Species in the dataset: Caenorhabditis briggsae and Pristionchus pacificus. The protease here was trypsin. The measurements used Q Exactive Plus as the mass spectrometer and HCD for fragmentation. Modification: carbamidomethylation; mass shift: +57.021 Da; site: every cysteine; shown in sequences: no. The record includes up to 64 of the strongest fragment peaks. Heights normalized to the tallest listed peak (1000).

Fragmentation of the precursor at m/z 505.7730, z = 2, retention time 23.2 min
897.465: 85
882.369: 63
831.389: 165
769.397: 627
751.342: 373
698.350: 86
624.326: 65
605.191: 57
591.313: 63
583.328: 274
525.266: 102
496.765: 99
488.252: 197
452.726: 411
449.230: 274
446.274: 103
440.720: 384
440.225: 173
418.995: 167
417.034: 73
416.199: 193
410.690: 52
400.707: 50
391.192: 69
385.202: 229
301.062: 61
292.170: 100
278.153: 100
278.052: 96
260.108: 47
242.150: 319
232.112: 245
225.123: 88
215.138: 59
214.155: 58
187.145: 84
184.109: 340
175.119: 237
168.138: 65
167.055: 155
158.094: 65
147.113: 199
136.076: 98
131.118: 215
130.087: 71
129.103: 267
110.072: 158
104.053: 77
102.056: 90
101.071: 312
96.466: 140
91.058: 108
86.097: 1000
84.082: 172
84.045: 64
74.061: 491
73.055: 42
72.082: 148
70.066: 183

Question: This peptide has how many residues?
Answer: Length: 9 residues.

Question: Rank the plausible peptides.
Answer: IQADHGLTR
Confidence in the match: 0.99
Not ruled out: none in contention

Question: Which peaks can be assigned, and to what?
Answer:
immonium T	74.061
immonium Q-NH3	84.045
immonium L/I	86.097
immonium Q	101.071
immonium H	110.072
y1-NH3	158.094
y1	175.119
internal-LT-CO	187.145
a2	214.155
internal-LT	215.138
b2-NH3	225.123
b2	242.150
y5++	292.170
y7++	385.202
y8-H2O++	440.225
y8-NH3++	440.720
y4	446.274
y8++	449.230
precursor-H2O++	496.765
y5	583.328
y6	698.350
y7	769.397

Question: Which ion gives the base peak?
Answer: For m/z 86.097, the assignment is immonium L/I: the immonium ion of leucine or isoleucine.